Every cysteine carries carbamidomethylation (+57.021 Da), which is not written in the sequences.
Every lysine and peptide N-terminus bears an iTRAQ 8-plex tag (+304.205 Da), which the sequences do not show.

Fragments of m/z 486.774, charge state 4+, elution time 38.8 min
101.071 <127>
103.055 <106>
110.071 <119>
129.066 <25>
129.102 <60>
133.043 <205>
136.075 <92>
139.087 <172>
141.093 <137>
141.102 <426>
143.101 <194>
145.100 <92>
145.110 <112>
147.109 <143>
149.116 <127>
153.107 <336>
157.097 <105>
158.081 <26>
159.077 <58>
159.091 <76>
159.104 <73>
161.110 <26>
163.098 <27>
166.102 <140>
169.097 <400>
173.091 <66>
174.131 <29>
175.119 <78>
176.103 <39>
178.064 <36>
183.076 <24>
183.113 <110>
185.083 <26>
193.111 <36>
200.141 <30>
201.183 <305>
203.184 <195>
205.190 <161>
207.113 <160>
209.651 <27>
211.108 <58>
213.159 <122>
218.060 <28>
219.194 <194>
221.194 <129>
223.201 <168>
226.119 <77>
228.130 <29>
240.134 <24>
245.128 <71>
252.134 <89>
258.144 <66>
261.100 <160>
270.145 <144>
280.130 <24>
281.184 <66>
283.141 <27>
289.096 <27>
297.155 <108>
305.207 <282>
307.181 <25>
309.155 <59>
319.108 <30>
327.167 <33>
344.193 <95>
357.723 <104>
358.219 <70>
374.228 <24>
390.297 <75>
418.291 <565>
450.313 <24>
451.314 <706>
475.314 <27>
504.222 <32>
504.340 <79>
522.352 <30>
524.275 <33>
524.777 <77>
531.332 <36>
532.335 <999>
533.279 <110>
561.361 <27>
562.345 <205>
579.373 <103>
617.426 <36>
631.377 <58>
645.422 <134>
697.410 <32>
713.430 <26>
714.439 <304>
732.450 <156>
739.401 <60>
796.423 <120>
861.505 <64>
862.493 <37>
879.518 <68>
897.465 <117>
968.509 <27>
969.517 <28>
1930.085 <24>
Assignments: 451.314 is y1 | 579.373 is y2 | 739.401 is y3 | 796.423 is y4 | 897.465 is y5 | 968.509 is y6 | 533.279 is y7(2+) | 418.291 is b1 | 532.335 is b2 | 645.422 is b3 | 732.450 is b4 | 879.518 is b5 | 561.361 is y2-H2O | 562.345 is y2-NH3 | 524.275 is y7-H2O(2+) | 714.439 is b4-H2O | 861.505 is b5-H2O | 862.493 is b5-NH3 | 390.297 is a1 | 504.340 is a2 | 617.426 is a3 | 252.134 is internal PAT-H2O | 270.145 is internal PAT | 101.071 is Imm-Q | 133.043 is Imm-C(cam) | 969.517 is y6 iso1
Assignment: LNISFPATGCQK
Confidence: near certain
Formula: C72[13C]14H142N22[15N]2O24S; Calculated mass: 1943.0760 Da; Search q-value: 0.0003

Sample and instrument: Enzymatic digestion was performed using trypsin. The mass spectrometer used for acquisition was Q Exactive.